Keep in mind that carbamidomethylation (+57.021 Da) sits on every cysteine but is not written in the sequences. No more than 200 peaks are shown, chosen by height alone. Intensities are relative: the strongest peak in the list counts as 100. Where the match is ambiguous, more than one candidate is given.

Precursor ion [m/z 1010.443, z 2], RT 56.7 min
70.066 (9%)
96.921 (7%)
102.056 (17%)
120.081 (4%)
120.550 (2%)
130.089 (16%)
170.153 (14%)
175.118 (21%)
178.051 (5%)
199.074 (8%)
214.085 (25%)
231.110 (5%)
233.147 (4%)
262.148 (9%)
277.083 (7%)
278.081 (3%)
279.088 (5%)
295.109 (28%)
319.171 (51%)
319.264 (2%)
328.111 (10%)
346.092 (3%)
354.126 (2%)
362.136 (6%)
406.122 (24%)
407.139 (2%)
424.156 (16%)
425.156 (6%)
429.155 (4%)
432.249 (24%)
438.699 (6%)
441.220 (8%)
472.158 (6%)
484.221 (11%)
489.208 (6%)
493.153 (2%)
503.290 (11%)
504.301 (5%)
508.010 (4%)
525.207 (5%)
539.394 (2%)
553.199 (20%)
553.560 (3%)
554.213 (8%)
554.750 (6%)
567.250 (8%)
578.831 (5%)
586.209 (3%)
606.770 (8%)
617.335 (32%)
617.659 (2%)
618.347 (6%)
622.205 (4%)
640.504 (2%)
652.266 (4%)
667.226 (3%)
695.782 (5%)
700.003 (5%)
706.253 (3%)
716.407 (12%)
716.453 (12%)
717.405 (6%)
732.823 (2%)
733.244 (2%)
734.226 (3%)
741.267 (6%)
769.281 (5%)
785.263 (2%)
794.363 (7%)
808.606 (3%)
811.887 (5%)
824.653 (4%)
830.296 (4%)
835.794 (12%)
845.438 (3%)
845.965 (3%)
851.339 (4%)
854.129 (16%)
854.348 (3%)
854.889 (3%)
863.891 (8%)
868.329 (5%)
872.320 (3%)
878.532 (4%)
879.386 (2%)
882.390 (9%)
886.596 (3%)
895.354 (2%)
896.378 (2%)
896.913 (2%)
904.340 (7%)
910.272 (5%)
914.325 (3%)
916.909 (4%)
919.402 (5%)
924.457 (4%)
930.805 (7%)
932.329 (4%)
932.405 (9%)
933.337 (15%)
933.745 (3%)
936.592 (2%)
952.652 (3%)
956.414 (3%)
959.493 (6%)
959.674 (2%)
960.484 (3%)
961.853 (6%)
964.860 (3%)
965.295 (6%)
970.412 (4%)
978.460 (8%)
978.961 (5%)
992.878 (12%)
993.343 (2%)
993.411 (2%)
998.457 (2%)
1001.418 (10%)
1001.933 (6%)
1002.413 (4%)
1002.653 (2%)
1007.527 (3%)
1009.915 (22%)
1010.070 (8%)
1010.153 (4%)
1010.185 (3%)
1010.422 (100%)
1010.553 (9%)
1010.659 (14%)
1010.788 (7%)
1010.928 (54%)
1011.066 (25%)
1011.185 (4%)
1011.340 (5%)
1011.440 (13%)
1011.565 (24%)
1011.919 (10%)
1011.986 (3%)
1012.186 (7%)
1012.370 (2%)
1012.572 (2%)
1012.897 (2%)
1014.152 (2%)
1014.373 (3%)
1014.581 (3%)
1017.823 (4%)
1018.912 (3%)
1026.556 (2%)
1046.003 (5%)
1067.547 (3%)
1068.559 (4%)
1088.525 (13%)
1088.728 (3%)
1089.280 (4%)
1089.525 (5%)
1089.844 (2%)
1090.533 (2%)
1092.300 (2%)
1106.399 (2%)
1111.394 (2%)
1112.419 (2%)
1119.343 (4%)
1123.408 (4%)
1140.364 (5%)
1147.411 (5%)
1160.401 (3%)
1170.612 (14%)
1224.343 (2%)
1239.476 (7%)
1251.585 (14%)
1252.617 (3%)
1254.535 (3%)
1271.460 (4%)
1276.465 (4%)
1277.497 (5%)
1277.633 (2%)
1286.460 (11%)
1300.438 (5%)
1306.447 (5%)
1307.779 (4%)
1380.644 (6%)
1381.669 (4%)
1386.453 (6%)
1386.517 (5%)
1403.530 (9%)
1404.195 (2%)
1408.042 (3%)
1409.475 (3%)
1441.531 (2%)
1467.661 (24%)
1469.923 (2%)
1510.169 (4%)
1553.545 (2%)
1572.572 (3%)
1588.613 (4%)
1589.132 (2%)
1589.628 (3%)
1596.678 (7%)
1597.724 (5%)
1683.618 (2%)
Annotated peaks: 175.118 (y1 +R), 262.148 (y2 +S), 319.171 (y3 +G), 432.249 (y4 +L), 503.290 (y5 +A), 617.335 (y6 +N), 716.407 (y7 +V), 845.438 (y8 +E), 959.493 (y9 +N), 1088.525 (y10 +E), 1251.585 (y11 +Y), 1380.644 (y12 +E), 1467.661 (y13 +S), 1596.678 (y14 +E), 295.109 (b2 +FM(+15.99)), 424.156 (b3 +E), 553.199 (b4 +E), 769.281 (b6 +SE), 932.329 (b7 +Y), 1403.530 (b11), 1588.613 (b13 +NA), 231.110 (b2-CH4SO), 622.205 (b5-H2O), 868.329 (b7-CH4SO), 914.325 (b7-H2O), 1286.460 (b10-H2O), 1386.517 (b11-NH3), 904.340 (a7), 1001.418 (parent-H2O++), 1001.933 (parent-NH3++), 1010.422 (parent++), 120.081 (F immonium), 425.156 (b3 iso1), 717.405 (y7 iso1), 1089.525 (y10 iso1), 1090.533 (y10 iso2), 1589.628 (b13 iso1)
Best candidate: FM(+15.99)EESEYENEVNALGSR (99%)
Modified residues: oxidation on M2
Elemental formula: C84H126N22O34S
Explained intensity: 35%
Backbone bonds with an ion: 15 of 16
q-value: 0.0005
Protein match: A-type ATP synthase subunit C (atpC, I3R1C9)
Residues: 43-59
Species: Haloferax mediterranei
Precursor neutral mass: 2018.871 Da
Order taken from the database: F1-M2

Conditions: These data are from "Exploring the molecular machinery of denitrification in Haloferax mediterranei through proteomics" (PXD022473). The sample originates from Haloferax mediterranei ATCC 33500. Cleavage enzyme: trypsin. MS/MS fragmentation: CID.